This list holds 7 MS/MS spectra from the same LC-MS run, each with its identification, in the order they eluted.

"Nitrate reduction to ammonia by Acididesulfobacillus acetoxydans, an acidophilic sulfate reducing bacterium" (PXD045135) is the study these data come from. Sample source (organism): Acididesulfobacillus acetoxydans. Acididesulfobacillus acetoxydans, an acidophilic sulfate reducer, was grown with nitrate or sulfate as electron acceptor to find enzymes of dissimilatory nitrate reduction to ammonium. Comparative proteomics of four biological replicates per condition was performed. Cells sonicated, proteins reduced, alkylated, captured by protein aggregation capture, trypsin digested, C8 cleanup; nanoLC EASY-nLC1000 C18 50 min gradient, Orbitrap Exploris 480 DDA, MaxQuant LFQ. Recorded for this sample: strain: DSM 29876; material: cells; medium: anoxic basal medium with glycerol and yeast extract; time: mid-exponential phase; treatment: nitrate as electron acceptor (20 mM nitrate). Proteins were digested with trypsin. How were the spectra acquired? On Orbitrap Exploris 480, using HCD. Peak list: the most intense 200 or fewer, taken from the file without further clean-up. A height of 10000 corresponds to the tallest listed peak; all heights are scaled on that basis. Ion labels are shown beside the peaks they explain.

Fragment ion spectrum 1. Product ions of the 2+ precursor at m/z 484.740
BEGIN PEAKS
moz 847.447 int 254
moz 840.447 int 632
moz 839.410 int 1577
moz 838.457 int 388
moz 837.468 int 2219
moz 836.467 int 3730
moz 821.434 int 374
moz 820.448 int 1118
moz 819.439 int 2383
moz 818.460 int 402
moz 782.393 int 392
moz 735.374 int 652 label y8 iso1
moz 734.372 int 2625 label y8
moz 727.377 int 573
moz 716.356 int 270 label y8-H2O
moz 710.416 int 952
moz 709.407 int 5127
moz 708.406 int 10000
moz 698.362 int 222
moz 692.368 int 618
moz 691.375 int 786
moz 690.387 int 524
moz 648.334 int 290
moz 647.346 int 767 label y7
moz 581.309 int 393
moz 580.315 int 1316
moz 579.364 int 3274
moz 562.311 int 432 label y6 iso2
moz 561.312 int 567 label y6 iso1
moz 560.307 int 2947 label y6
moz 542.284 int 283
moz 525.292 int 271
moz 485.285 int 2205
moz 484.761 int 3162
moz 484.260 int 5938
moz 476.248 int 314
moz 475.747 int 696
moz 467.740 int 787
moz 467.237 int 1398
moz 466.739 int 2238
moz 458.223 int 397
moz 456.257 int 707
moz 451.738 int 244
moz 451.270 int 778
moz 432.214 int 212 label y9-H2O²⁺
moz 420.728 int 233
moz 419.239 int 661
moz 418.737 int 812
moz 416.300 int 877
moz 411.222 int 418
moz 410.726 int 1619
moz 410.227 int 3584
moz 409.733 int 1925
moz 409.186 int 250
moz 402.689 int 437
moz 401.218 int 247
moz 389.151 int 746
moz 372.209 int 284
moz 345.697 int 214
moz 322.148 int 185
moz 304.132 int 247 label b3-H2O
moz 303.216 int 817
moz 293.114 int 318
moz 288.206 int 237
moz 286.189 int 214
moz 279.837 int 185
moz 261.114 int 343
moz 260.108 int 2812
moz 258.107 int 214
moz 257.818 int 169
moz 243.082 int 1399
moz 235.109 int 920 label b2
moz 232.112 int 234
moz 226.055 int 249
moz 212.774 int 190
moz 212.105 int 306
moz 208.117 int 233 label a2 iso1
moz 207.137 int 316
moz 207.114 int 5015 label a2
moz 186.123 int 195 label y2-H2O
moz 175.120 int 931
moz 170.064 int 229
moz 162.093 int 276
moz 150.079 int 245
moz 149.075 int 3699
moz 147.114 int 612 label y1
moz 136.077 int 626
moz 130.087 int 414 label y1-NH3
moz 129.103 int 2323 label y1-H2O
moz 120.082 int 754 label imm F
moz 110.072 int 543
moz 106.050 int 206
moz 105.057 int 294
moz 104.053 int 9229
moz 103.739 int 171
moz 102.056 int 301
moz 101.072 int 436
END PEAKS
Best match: SFSSPGTTGK
Reliability: 90%
Chemical formula: C41H65N11O16
Calculated monoisotopic mass: 967.4611 Da
Bond coverage: 4 of 9
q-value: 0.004
Probable second peptide in the scan: MQEYIRK [z=2] - b2 260.108, y2 303.216, b3 389.151, y3 416.300, y4 579.364, y5 708.406, y6 836.467

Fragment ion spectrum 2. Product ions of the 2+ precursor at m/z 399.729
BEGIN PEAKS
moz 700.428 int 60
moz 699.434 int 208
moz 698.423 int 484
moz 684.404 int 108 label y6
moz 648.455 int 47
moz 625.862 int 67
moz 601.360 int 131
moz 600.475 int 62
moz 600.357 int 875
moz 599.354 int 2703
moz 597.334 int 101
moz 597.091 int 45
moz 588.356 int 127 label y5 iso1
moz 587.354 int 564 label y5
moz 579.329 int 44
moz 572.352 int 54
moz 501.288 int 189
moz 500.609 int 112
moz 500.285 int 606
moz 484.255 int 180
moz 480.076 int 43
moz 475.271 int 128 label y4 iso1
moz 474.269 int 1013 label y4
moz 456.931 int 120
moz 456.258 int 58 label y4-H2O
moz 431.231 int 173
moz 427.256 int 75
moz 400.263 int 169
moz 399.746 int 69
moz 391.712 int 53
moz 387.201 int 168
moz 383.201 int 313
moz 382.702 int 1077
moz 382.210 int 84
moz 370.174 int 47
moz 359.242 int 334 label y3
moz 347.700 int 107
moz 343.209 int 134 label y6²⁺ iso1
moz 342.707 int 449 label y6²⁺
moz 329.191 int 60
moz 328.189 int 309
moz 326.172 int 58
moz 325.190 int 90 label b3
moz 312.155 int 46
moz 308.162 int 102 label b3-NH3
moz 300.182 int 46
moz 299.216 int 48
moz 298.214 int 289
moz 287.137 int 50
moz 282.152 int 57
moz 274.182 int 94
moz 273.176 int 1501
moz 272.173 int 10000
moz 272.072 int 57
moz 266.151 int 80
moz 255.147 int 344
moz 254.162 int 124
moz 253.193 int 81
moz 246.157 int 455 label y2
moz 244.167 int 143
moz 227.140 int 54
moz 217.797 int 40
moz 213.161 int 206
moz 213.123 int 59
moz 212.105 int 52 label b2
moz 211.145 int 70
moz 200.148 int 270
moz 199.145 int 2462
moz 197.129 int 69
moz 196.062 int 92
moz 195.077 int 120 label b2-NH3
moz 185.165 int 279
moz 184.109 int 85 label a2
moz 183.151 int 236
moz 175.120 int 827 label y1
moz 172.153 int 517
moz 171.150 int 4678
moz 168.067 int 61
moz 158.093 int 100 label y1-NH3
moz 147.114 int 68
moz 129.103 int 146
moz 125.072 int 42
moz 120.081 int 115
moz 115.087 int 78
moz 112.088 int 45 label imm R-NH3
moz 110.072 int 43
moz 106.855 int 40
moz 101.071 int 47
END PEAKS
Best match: NPIDLAR
Reliability: 90%
Chemical formula: C34H59N11O11
Calculated monoisotopic mass: 797.4396 Da
Bond coverage: 6 of 6
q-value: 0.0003
Probable second peptide in the scan: VVVLDPR [z=2] - b2 199.145, y2 272.173, b3 298.214, y3 387.201, y4 500.285, y5 599.354, y6 698.423

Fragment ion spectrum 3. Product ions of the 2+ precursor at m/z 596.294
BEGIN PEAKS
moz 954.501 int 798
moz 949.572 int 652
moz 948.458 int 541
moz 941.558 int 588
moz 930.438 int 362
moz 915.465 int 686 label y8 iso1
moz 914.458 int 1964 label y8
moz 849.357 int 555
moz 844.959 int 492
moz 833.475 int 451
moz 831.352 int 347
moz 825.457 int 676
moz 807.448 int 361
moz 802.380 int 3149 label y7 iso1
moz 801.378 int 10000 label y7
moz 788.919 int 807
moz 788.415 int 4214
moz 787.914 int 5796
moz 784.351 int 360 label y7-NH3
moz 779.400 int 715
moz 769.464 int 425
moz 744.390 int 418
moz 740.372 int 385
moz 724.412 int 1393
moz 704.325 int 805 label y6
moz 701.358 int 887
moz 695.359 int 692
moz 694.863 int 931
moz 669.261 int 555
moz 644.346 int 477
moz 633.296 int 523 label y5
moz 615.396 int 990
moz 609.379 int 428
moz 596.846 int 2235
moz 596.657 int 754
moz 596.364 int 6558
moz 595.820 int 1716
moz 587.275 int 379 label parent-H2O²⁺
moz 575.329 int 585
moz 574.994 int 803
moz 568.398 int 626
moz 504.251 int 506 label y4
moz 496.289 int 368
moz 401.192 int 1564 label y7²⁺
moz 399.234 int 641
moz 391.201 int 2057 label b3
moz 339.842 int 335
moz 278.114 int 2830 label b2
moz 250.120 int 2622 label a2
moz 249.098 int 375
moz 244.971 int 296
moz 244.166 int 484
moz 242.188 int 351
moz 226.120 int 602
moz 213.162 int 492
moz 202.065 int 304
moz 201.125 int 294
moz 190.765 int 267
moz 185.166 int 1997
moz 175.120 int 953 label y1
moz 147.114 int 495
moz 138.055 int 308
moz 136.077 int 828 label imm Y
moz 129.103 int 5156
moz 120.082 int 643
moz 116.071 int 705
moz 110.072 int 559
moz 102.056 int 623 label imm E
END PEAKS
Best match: NYLPAEEEAR
Reliability: 90%
Chemical formula: C51H78N14O19
Calculated monoisotopic mass: 1190.5568 Da
Bond coverage: 6 of 9
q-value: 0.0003
Probable second peptide in the scan: RIEPLDTEAM[+15.9949]AQIRK [z=3] - y1 147.114, b4 496.289, b5 609.379, y5 615.396, b7 825.457, y7 833.475, b8 954.501

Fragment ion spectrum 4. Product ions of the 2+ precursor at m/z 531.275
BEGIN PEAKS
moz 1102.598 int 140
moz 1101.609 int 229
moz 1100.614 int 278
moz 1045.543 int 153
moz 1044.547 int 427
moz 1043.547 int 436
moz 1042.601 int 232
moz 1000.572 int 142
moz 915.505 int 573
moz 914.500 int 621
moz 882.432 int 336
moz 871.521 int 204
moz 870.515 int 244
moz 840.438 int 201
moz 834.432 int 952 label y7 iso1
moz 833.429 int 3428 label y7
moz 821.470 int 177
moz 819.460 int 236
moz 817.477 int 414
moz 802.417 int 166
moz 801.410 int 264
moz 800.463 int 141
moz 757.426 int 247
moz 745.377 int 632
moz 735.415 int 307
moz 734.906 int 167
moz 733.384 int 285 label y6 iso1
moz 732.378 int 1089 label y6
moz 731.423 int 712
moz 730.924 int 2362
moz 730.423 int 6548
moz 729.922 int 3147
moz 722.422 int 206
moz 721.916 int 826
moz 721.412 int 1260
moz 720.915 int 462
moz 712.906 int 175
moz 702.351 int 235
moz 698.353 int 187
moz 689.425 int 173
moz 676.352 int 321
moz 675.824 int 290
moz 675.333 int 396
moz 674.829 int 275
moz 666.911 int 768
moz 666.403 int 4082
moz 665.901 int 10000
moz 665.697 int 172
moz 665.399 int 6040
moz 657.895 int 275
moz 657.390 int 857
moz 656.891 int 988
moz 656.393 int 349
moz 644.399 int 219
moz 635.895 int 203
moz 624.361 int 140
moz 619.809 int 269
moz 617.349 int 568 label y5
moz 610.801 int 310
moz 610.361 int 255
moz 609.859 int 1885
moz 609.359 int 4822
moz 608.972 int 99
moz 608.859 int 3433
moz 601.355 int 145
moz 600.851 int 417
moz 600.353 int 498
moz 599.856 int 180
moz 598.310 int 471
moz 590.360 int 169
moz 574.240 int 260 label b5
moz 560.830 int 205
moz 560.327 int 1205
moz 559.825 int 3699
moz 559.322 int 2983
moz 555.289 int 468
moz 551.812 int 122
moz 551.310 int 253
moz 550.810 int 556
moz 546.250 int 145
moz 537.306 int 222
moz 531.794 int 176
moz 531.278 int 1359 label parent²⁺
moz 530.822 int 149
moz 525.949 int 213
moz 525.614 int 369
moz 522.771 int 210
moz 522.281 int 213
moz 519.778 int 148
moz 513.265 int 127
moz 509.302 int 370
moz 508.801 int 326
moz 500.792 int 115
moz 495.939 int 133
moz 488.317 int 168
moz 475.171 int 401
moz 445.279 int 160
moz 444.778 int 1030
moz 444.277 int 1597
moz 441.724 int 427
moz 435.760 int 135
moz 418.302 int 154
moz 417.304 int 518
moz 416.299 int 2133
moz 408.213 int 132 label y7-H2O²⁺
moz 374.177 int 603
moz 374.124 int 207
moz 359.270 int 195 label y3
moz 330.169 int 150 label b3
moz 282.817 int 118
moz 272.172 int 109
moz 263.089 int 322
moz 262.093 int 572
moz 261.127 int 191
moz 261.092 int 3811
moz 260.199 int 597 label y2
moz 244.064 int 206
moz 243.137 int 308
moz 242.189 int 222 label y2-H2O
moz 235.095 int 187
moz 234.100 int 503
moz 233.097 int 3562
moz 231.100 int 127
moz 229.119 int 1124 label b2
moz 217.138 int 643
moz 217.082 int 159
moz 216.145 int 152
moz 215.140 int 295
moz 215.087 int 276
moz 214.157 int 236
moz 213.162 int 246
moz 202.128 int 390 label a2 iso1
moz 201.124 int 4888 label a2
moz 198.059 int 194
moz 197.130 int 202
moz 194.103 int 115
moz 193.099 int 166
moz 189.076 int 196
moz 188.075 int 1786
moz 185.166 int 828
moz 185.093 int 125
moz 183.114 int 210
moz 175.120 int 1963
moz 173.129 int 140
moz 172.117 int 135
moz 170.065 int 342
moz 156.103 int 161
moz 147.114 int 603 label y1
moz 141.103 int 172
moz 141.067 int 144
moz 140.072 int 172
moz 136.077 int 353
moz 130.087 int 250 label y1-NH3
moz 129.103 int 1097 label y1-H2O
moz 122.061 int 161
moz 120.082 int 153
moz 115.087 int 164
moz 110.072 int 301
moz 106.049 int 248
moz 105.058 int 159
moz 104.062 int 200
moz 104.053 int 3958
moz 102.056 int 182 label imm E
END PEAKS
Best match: DLTDEEVLK
Reliability: 90%
Chemical formula: C45H76N10O19
Calculated monoisotopic mass: 1060.5288 Da
Bond coverage: 7 of 8
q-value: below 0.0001

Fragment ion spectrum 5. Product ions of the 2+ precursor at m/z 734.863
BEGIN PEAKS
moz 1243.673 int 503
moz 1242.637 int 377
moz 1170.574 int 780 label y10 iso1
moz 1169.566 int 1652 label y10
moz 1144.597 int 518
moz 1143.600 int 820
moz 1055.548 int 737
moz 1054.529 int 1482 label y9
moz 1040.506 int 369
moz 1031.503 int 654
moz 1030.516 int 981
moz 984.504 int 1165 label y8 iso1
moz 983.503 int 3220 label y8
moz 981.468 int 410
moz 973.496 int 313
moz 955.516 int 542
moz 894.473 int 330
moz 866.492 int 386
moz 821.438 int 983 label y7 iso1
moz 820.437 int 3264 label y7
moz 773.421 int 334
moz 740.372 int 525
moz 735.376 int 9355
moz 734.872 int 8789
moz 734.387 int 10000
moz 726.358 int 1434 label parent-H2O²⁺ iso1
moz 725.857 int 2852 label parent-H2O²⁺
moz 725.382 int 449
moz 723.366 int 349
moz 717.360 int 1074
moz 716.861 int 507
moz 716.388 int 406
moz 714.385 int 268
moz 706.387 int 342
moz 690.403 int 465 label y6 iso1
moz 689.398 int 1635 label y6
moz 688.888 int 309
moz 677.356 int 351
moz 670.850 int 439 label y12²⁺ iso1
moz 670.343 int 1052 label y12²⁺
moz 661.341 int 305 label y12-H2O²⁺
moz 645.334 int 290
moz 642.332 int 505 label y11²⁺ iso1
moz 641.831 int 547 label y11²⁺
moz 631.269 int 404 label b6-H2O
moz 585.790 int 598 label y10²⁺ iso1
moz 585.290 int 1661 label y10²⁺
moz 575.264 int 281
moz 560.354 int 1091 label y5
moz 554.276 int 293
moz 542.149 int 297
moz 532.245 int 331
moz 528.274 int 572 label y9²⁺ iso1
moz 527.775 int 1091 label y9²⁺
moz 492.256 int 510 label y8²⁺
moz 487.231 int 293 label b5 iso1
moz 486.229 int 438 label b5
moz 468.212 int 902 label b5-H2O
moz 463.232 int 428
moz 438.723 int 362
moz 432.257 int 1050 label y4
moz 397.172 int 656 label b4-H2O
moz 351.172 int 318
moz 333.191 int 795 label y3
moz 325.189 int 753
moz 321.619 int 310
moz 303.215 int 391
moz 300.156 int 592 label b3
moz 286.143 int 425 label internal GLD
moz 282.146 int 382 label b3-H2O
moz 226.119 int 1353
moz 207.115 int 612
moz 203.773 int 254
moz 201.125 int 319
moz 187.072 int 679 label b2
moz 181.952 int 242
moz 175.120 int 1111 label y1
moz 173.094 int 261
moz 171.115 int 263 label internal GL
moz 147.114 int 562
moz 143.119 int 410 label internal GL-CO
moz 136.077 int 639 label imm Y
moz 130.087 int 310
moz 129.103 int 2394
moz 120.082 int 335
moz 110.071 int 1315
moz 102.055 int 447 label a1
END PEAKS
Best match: EGLDAYMEKVSAR
Reliability: 99%
Chemical formula: C62H101N17O22S
Calculated monoisotopic mass: 1467.7028 Da
Bond coverage: 11 of 12
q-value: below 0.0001

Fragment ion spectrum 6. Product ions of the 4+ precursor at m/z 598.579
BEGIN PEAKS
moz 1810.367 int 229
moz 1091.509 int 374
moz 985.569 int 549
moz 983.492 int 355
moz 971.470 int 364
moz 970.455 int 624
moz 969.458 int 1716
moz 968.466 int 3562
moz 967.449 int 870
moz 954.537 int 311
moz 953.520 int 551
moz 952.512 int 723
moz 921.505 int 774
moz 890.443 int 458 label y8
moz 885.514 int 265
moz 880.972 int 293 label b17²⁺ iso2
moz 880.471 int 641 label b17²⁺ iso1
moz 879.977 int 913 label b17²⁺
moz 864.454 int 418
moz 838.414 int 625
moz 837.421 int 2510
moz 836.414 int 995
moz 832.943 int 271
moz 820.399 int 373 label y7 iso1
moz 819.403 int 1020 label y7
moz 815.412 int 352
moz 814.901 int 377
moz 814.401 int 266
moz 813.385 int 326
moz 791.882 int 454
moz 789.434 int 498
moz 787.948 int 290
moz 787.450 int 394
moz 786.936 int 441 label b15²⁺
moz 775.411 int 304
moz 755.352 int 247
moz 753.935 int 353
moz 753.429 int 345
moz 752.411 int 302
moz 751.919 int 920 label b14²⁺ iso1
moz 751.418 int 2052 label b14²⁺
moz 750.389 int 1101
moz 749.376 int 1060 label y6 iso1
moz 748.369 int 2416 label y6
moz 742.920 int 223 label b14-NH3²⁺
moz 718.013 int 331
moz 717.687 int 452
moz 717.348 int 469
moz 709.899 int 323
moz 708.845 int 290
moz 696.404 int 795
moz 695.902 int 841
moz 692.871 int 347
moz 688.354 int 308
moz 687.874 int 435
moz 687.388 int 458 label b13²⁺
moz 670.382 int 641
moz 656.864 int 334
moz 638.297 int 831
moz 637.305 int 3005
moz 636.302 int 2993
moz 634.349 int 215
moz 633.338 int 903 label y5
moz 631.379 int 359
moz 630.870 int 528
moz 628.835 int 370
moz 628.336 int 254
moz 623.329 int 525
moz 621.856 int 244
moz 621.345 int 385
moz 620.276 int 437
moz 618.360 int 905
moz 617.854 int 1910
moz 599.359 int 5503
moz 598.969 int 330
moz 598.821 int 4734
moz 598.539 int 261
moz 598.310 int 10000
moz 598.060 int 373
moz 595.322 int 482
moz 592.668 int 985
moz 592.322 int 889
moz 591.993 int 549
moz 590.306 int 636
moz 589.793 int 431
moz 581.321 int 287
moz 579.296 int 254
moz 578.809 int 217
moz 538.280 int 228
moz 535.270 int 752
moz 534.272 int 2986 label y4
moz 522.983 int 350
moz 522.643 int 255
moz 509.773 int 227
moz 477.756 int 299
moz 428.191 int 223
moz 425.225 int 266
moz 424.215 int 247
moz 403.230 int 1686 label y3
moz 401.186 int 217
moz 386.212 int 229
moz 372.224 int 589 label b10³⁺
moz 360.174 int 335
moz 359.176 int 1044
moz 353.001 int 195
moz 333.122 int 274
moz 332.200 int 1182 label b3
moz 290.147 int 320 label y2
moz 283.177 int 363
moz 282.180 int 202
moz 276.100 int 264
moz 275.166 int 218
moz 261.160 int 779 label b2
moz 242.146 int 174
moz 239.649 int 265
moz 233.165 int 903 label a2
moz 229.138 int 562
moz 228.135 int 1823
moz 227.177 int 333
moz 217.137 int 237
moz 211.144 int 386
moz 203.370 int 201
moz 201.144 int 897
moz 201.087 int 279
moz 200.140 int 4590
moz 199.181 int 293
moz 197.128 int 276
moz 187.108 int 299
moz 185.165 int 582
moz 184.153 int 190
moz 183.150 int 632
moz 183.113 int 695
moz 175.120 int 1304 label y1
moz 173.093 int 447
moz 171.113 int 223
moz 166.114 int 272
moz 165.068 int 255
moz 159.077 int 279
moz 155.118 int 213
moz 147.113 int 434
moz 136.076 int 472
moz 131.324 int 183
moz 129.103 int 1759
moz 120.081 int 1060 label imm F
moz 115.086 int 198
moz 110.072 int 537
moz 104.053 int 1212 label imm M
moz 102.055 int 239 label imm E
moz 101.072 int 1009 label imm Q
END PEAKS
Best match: IFAVAKKENISTAQAADVMLDR
Reliability: 99%
Chemical formula: C104H175N29O33S
Calculated monoisotopic mass: 2390.2628 Da
Bond coverage: 12 of 21
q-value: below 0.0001

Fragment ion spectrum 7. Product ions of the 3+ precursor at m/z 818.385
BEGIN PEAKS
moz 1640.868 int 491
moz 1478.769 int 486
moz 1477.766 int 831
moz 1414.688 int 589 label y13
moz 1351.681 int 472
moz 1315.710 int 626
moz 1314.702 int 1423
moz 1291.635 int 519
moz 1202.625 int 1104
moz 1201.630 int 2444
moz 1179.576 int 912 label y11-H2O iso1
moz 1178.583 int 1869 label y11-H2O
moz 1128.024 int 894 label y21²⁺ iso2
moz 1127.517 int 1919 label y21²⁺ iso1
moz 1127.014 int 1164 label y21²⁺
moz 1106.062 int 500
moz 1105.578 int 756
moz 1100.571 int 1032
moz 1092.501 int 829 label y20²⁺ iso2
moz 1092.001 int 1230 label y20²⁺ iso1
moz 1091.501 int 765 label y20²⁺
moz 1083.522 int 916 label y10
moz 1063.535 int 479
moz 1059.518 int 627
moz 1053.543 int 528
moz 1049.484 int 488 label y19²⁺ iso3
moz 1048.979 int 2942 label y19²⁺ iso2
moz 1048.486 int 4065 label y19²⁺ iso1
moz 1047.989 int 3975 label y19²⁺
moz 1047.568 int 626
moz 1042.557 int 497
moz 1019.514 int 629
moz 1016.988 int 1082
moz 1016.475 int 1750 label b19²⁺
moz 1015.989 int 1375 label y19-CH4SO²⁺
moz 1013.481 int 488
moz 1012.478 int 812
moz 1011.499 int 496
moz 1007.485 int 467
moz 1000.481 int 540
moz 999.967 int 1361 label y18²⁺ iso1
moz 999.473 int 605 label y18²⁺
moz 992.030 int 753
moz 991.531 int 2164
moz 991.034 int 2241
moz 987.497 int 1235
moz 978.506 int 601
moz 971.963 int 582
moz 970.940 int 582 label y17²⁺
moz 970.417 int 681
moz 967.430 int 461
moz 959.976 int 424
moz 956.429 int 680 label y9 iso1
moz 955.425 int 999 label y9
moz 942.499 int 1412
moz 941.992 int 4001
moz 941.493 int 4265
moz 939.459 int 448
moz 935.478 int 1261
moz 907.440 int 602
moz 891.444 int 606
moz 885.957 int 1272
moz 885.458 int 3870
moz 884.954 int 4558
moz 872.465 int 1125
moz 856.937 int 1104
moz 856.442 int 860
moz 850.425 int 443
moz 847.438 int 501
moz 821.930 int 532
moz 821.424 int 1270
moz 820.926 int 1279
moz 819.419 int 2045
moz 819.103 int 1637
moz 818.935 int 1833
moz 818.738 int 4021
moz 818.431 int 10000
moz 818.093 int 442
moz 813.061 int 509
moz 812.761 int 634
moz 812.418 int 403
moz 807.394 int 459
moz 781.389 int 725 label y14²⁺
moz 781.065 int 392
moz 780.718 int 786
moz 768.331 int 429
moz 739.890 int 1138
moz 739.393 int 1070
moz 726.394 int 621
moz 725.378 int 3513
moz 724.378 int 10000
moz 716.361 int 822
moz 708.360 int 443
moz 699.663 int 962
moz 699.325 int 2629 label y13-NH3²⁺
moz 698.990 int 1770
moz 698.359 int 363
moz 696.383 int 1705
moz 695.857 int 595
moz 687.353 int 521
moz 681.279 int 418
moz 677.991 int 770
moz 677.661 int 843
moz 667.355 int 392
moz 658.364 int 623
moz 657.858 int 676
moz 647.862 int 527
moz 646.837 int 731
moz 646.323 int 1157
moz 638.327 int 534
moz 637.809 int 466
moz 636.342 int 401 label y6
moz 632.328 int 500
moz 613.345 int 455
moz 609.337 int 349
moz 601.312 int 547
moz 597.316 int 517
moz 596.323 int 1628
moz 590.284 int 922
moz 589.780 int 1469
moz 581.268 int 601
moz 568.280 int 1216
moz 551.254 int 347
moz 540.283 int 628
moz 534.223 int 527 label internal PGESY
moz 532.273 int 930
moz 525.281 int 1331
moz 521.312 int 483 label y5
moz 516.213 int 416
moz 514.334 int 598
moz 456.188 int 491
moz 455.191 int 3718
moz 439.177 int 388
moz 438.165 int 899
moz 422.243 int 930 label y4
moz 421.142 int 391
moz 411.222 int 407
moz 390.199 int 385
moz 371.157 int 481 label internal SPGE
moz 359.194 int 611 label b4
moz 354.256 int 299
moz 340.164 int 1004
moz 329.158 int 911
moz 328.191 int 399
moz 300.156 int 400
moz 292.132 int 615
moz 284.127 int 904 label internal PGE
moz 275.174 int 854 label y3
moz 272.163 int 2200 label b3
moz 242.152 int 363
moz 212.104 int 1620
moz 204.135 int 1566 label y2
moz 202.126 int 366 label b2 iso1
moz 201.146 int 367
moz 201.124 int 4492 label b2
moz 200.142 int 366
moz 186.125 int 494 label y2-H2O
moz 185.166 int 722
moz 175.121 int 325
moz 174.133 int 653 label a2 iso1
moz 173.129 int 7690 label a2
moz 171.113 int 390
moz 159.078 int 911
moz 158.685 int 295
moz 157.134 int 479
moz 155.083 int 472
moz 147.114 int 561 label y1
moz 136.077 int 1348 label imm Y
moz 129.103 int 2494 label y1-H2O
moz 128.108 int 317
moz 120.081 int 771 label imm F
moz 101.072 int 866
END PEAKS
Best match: SIASPGESYFSMIKGM[+15.9949]DDVFAGK
Reliability: 99%
Chemical formula: C108H165N25O36S2
Calculated monoisotopic mass: 2452.1290 Da
Bond coverage: 15 of 22
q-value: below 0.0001
Probable second peptide in the scan: DGRPVAQPNQDLVLGAYYLTIDRPGATGEGK [z=4] - b3 329.158, y4 390.199, b5 525.281, b6 596.323, y8 716.361, b7 724.378, y9 872.465, b9 935.478, y10 987.497, b10 1063.535, y11 1100.571, y12 1201.630, y14 1477.766